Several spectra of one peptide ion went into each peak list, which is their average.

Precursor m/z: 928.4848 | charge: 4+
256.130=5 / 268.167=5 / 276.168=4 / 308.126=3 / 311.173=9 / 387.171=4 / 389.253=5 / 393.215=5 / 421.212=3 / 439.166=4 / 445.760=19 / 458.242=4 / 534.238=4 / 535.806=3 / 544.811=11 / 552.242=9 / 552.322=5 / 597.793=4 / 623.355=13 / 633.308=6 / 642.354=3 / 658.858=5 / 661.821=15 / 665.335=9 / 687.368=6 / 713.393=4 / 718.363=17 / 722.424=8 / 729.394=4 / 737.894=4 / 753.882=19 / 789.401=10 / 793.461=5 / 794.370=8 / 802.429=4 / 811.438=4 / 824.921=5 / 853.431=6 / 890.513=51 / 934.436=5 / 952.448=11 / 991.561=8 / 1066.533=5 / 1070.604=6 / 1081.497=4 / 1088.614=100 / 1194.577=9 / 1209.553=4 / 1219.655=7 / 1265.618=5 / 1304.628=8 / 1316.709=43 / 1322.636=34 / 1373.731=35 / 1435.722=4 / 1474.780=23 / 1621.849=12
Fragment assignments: 276.168 is y2 +TR, 389.253 is y3 +L, 552.322 is y4 +Y, 623.355 is y5 +A, 722.424 is y6 +V, 793.461 is y7 +A, 890.513 is y8 +P, 445.760 is y8 2+, 991.561 is y9 +T, 1088.614 is y10 +P, 544.811 is y10 2+, 1219.655 is y11 +M, 1316.709 is y12 +P, 658.858 is y12 2+, 1373.731 is y13 +G, 687.368 is y13 2+, 1474.780 is y14 +T, 737.894 is y14 2+, 1621.849 is y15 +F, 421.212 is b4, 665.335 is b6 +ML, 952.448 is b9 +ESA, 1194.577 is b11 +LE, 1265.618 is b12 +A, 1322.636 is b13 +G, 1435.722 is b14 +L, 1070.604 is y10-H2O, 535.806 is y10-H2O 2+, 802.429 is y15-H2O 2+, 534.238 is b5-H2O, 934.436 is b9-H2O, 1304.628 is b13-H2O, 393.215 is a4, 256.130 is int TGP, 268.167 is int PAV, 308.126 is int SGY, 387.171 is int TGPM, 439.166 is int SGYM
Match: ISGYMLESALEAGLAAAGLSALFTGPMPTPAVAYLTR, almost certain, 99%
Modified residues: none; Chemical formula: C168H268N40O50S2; Theoretical neutral mass: 3709.9099 Da; Explained intensity: 78%; Backbone bonds with an ion: 21 of 36; Protein match: Phosphoglucosamine mutase (glmM, P31120); Residues: 53-89; Protein's organism: Escherichia coli; Order not fixed by the main ion series: I1-Y4, M5-L6, E7-A9, L10-E11, A15-L22, T36-R37

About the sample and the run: The sample under study is from Escherichia coli. Fragmentation technique: HCD.